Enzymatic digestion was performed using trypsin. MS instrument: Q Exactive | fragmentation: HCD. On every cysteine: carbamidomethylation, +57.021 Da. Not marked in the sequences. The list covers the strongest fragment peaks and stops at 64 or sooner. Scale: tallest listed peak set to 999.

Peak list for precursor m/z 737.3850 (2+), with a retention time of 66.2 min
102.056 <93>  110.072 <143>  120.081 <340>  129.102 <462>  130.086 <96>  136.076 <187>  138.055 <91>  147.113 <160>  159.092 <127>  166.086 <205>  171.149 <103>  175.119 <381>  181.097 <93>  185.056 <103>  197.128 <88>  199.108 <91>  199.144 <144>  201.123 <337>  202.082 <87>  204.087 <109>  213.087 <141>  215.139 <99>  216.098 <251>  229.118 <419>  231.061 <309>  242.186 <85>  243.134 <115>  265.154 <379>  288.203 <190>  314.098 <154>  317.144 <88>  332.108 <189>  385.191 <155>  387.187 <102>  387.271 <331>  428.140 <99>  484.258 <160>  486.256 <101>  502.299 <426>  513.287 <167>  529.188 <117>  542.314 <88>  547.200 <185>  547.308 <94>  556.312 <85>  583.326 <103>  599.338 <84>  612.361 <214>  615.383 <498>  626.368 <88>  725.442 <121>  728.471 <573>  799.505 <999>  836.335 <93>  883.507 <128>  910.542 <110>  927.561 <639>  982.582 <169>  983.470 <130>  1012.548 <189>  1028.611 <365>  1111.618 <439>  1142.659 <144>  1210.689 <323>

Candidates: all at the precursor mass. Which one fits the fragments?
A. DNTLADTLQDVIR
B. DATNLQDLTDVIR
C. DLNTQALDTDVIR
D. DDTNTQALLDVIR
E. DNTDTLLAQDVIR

D fits best. How many b and y ions match? 4 for A, 4 for B, 5 for C, 13 for D and 7 for E.

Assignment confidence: fairly confident, 90%
Ions assigned: {"175.12": "y1", "201.12": "int LD-CO", "216.10": "int TN", "229.12": "int LD", "231.06": "b2", "288.20": "y2", "314.10": "b3-H2O", "317.14": "int TNT", "332.11": "b3", "387.27": "y3", "428.14": "b4-H2O", "502.30": "y4", "529.19": "b5-H2O", "547.20": "b5", "615.38": "y5", "728.47": "y6", "799.51": "y7", "910.54": "y8-NH3", "927.56": "y8", "1028.61": "y9", "1142.66": "y10"}